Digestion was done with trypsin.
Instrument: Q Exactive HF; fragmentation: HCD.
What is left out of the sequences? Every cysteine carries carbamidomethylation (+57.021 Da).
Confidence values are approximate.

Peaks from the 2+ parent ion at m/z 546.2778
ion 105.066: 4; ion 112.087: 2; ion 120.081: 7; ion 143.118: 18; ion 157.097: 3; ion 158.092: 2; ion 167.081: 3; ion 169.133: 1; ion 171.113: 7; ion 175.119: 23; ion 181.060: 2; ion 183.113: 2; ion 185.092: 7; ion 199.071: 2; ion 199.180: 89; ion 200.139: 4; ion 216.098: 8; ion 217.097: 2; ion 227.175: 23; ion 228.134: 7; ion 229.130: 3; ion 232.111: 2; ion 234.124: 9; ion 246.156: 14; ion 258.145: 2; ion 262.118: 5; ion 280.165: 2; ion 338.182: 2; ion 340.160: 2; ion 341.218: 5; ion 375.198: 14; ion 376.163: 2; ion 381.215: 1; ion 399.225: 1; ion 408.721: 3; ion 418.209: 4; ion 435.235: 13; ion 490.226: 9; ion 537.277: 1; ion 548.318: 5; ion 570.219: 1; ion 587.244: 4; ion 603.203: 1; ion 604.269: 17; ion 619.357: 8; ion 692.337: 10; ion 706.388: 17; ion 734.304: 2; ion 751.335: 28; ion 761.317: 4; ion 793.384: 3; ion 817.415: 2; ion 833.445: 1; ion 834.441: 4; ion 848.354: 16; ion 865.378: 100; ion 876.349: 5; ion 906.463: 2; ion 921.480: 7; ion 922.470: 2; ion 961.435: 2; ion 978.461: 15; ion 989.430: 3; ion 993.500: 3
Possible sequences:
  IINFNDEAR [99%]
Precursor mass error: +0.3 ppm; Cleavages seen: 8 of 8; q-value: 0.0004; Order not fixed by the main ion series: none
Fragment assignments:
ion 105.066: 4 unknown; ion 112.087: 2 immonium R-NH3; ion 120.081: 7 immonium F; ion 143.118: 18 unknown; ion 157.097: 3 unknown; ion 158.092: 2 y(1)-NH3; ion 167.081: 3 unknown; ion 169.133: 1 unknown; ion 171.113: 7 unknown; ion 175.119: 23 y(1); ion 181.060: 2 unknown; ion 183.113: 2 unknown; ion 185.092: 7 unknown; ion 199.071: 2 unknown; ion 199.180: 89 a(2); ion 200.139: 4 IN-CO internal; ion 216.098: 8 unknown; ion 217.097: 2 unknown; ion 227.175: 23 b(2); ion 228.134: 7 IN internal; ion 229.130: 3 y(2)-NH3; ion 232.111: 2 unknown; ion 234.124: 9 NF-CO internal; ion 246.156: 14 y(2); ion 258.145: 2 unknown; ion 262.118: 5 NF internal; ion 280.165: 2 unknown; ion 338.182: 2 unknown; ion 340.160: 2 unknown; ion 341.218: 5 b(3); ion 375.198: 14 y(3); ion 376.163: 2 NFN internal; ion 381.215: 1 unknown; ion 399.225: 1 unknown; ion 408.721: 3 unknown; ion 418.209: 4 unknown; ion 435.235: 13 unknown; ion 490.226: 9 y(4); ion 537.277: 1 p-H2O^2+; ion 548.318: 5 unknown; ion 570.219: 1 unknown; ion 587.244: 4 y(5)-NH3; ion 603.203: 1 unknown; ion 604.269: 17 y(5); ion 619.357: 8 unknown; ion 692.337: 10 unknown; ion 706.388: 17 unknown; ion 734.304: 2 y(6)-NH3; ion 751.335: 28 y(6); ion 761.317: 4 unknown; ion 793.384: 3 unknown; ion 817.415: 2 unknown; ion 833.445: 1 unknown; ion 834.441: 4 unknown; ion 848.354: 16 y(7)-NH3; ion 865.378: 100 y(7); ion 876.349: 5 unknown; ion 906.463: 2 unknown; ion 921.480: 7 unknown; ion 922.470: 2 unknown; ion 961.435: 2 y(8)-NH3; ion 978.461: 15 y(8); ion 989.430: 3 unknown; ion 993.500: 3 unknown